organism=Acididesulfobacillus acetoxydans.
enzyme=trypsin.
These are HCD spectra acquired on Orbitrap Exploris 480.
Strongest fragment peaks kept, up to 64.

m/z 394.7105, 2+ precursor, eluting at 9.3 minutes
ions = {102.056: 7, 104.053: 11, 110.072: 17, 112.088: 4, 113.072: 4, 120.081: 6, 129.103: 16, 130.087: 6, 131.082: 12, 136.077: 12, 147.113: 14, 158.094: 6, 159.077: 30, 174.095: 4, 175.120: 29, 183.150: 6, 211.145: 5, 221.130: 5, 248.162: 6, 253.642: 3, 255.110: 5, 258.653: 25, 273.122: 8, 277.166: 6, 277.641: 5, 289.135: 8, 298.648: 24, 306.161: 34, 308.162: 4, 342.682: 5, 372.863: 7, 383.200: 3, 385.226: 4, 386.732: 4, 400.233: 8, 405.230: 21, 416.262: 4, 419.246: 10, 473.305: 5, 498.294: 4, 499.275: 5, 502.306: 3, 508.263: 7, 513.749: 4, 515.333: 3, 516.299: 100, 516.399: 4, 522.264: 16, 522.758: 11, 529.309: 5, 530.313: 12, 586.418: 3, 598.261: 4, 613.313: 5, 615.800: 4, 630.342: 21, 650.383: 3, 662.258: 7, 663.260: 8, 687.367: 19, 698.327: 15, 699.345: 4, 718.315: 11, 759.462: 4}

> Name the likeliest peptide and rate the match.
TGNPIMR (99%)

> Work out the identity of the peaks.
  104.053 Imm-M
  112.088 Imm-R-17
  131.082 a2
  158.094 y1-17
  159.077 b2
  175.120 y1
  183.150 PI-28 internal
  211.145 PI internal
  255.110 b3-18
  258.653 y4^2
  273.122 b3
  289.135 y2-17
  306.161 y2
  419.246 y3
  499.275 y4-17
  516.299 y4
  613.313 y5-17
  630.342 y5
  687.367 y6